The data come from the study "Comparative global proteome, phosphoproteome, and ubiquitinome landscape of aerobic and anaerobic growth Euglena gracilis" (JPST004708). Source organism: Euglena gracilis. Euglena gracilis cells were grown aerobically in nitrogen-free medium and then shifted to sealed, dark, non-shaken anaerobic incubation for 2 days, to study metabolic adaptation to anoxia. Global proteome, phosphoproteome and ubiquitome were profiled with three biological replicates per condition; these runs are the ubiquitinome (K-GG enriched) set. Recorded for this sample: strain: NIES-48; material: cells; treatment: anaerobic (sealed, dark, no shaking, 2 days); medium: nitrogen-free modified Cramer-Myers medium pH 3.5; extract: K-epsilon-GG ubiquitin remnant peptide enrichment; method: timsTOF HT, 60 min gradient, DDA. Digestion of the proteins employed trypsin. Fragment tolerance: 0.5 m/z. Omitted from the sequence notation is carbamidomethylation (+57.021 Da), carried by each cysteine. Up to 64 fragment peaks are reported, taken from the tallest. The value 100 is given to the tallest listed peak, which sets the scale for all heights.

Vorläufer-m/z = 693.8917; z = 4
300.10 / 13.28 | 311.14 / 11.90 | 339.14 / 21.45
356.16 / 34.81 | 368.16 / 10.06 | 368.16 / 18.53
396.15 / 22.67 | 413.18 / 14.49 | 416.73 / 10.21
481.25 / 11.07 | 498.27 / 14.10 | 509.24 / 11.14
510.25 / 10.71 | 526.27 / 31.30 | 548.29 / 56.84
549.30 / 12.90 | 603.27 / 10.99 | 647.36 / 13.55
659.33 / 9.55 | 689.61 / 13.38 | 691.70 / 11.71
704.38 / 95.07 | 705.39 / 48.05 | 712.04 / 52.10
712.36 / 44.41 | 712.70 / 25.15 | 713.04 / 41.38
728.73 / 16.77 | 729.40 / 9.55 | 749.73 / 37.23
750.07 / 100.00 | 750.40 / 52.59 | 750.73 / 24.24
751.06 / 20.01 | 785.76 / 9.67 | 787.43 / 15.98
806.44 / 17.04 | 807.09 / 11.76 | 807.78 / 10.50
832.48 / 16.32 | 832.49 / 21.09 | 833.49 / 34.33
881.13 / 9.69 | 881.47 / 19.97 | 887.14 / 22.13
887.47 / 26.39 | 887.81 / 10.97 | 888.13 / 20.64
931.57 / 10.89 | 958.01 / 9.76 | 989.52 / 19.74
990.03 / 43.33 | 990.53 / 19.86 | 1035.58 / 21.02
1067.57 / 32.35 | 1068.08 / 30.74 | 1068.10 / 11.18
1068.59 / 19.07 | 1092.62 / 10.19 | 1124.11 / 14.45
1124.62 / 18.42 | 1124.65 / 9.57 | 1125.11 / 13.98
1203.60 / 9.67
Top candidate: IGANGILGVSM[+15.9949]AVCRAAALVKGVPLYR, 99%
Elemental formula: C122H210N36O33S2
Monoisotopic mass: 2771.5302 Da
Error: +2.7 ppm
Backbone bonds with an ion: 11 of 26
Order not fixed by the main ion series: G2-N4, G8-V9, S10-L19, P24-R27
Fragment annotation:
- 750.07: y21+++
- 704.38: y6
- 548.29: y4
- 712.04: y20+++
- 705.39: y6 M+1
- 990.03: y18++
- 356.16: b4
- 1067.57: y20++
- 526.27: b6
- 887.47: y26+++
- 396.15: b5-NH3
- 339.14: b4-NH3
- 832.49: y7
- 1124.62: y21++
- 787.43: y14++ or y22+++
- 413.18: b5
- 498.27: a6
- 647.36: y5
- 689.61: prec-H2O++++
- 549.30: y4 M+1
- 509.24: b6-NH3
- 931.57: y8
- 416.73: y7++